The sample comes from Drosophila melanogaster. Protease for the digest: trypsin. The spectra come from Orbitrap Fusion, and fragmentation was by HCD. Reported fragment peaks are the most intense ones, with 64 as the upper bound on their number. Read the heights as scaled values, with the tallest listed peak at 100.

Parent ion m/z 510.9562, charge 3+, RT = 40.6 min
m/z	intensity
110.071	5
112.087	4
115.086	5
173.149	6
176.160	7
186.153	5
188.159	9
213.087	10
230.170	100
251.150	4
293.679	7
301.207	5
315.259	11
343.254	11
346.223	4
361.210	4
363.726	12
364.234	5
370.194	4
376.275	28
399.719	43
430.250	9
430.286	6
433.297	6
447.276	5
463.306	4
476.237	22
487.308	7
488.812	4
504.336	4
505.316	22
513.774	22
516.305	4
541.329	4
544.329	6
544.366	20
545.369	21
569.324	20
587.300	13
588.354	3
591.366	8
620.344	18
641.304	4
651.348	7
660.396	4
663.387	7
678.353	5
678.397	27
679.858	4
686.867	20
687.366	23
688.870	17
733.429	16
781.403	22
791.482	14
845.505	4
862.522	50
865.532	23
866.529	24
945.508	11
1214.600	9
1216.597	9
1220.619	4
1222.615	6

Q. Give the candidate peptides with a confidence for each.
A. [TMT6plex]-AERPDIDEK[TMT6plex]
Reliability: very high, 99%

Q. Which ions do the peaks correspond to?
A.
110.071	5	unknown
112.087	4	immonium R-NH3
115.086	5	unknown
173.149	6	unknown
176.160	7	unknown
186.153	5	unknown
188.159	9	unknown
213.087	10	unknown
230.170	100	whole tag
251.150	4	unknown
293.679	7	b3²⁺
301.207	5	b1
315.259	11	unknown
343.254	11	unknown
346.223	4	unknown
361.210	4	unknown
363.726	12	unknown
364.234	5	unknown
370.194	4	unknown
376.275	28	y1
399.719	43	b5²⁺
430.250	9	b2
430.286	6	unknown
433.297	6	unknown
447.276	5	unknown
463.306	4	unknown
476.237	22	unknown
487.308	7	y2-H2O
488.812	4	unknown
504.336	4	unknown
505.316	22	y2
513.774	22	b7²⁺
516.305	4	unknown
541.329	4	unknown
544.329	6	unknown
544.366	20	unknown
545.369	21	unknown
569.324	20	b3-NH3
587.300	13	unknown
588.354	3	unknown
591.366	8	unknown
620.344	18	y3
641.304	4	unknown
651.348	7	unknown
660.396	4	unknown
663.387	7	unknown
678.353	5	unknown
678.397	27	unknown
679.858	4	unknown
686.867	20	unknown
687.366	23	unknown
688.870	17	unknown
733.429	16	y4
781.403	22	b5-NH3
791.482	14	unknown
845.505	4	unknown
862.522	50	unknown
865.532	23	unknown
866.529	24	unknown
945.508	11	y6
1214.600	9	unknown
1216.597	9	unknown
1220.619	4	unknown
1222.615	6	unknown

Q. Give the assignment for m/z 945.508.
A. The signal at m/z 945.508 corresponds to y6, namely the last 6 residues (PDIDEK), charge 1+.

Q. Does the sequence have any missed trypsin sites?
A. No, none.

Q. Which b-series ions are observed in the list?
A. b1, b2, b3, b5 and b7.

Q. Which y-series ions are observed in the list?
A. y1, y2, y3, y4 and y6.